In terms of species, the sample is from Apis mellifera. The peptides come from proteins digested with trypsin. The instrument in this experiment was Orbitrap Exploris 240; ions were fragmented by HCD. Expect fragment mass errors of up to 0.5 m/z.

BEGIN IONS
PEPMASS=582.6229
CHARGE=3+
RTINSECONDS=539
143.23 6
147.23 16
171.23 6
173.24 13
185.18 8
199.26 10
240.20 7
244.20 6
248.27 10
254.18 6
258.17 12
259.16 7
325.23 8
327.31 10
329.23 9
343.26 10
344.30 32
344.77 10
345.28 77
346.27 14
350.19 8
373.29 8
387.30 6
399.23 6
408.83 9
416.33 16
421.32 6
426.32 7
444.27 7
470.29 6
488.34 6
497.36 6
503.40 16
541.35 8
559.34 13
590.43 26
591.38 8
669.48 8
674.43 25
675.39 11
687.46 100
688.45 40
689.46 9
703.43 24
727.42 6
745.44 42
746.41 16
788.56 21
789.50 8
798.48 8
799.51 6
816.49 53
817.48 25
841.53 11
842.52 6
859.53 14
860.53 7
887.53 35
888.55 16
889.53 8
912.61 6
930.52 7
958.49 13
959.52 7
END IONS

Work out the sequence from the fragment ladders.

Precursor m/z 582.6229 at 3+ works out to 1744.847 Da neutral mass.

y ladder, read from the C-terminal end, beginning with water plus a proton (19.018):
y1 147.23: +128.21 = K/Q
y2 248.27: +101.04 = T
y3 345.28: +97.01 = P
y4 416.33: +71.05 = A
y5 503.40: +87.07 = S
y6 590.43: +87.03 = S
y7 687.46: +97.03 = P
y8 788.56: +101.10 = T
y9 859.53: +70.97 = A
y10 930.52: +70.99 = A
Spacing between the final y ion and MH+: 815.33 = residues left unassigned

b ions in order from the N-terminus, measured from a proton (1.007):
b2 258.17: +257.16 = possibly A + W, or E + K/Q, or R + T
b3 387.30: +129.13 = E
b4 488.34: +101.04 = T
b5 559.34: +71.00 = A
b6 674.43: +115.09 = D
b7 745.44: +71.01 = A
b8 816.49: +71.05 = A
b9 887.53: +71.04 = A
b10 958.49: +70.96 = A

Sequence with mass gaps: {257.16}ETADAAAATPSSAPT(K/Q).

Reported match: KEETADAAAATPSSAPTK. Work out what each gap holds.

Gap 257.16 -> KE (257.138)
Whole peptide: calculated 1744.848 Da, measured 1744.847.

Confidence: 99%
Peak identities:
y1: 147.23
y3^2: 173.24
b2-18: 240.20
y2: 248.27
b2: 258.17
y3-18: 327.31
y7^2: 344.30
y3: 345.28
b7^2: 373.29
b3: 387.30
b8^2: 408.83
y4: 416.33
y9-18^2: 421.32
b9^2: 444.27
b4-18: 470.29
b4: 488.34
y5: 503.40
b5-18: 541.35
b5: 559.34
y6: 590.43
y6+i: 591.38
y7-18: 669.48
b6: 674.43
b6+i: 675.39
y7: 687.46
y7+i: 688.45
b7-18: 727.42
b7: 745.44
b7+i: 746.41
y8: 788.56
y8+i: 789.50
b8-18: 798.48
b8: 816.49
b8+i: 817.48
y9-18: 841.53
y9: 859.53
y9+i: 860.53
b9: 887.53
b9+i: 888.55
y10-18: 912.61
y10: 930.52
b10: 958.49
b10+i: 959.52